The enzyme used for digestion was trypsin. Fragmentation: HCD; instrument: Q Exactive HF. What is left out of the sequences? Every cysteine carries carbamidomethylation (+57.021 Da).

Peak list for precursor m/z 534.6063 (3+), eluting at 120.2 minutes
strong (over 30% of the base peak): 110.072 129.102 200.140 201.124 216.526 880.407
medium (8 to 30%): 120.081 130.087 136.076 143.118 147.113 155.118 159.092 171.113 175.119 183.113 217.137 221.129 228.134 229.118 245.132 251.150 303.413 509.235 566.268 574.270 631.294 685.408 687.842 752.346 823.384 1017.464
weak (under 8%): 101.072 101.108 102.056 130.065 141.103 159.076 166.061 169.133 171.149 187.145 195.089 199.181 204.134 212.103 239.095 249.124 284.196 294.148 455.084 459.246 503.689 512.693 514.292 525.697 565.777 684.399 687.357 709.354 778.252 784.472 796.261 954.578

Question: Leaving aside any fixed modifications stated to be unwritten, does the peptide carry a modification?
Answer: No, nothing to report.

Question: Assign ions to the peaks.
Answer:
110.072	immonium H
136.076	immonium Y
159.092	immonium W
175.119	y1
200.140	a2
228.134	b2
509.235	y8^2
565.777	y9^2
566.268	y4
631.294	y10^2
687.842	y11^2
752.346	y5
823.384	y6
880.407	y7
1017.464	y8

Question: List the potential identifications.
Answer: NLLMIHGAWNYNR
Est. probability: 99%

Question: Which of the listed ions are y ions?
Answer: y1, y4, y5, y6, y7, y8, y9, y10 and y11.